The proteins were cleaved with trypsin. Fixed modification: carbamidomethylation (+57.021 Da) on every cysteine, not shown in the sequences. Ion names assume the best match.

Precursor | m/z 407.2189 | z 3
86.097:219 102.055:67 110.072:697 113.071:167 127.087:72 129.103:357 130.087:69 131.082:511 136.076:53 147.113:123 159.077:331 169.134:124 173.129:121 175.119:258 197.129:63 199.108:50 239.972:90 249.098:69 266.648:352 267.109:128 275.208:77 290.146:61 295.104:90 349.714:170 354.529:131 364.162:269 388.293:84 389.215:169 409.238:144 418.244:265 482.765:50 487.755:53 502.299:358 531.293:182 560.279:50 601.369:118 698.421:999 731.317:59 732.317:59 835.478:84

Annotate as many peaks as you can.
86.097,imm(L/I)
102.055,imm(E)
110.072,imm(H)
131.082,a2
159.077,b2
169.134,internal PV-CO
175.119,y1
197.129,internal PV
249.098,internal EH-H2O
267.109,internal EH
290.146,y2
349.714,y6^2
354.529,y9^3
364.162,internal PEH
389.215,y3
409.238,y7-H2O^2
418.244,y7^2
482.765,y8^2
502.299,y4
531.293,y9^2
601.369,y5
698.421,y6
835.478,y7

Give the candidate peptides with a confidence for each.
ASPEHPVLVDR (confidence 99%)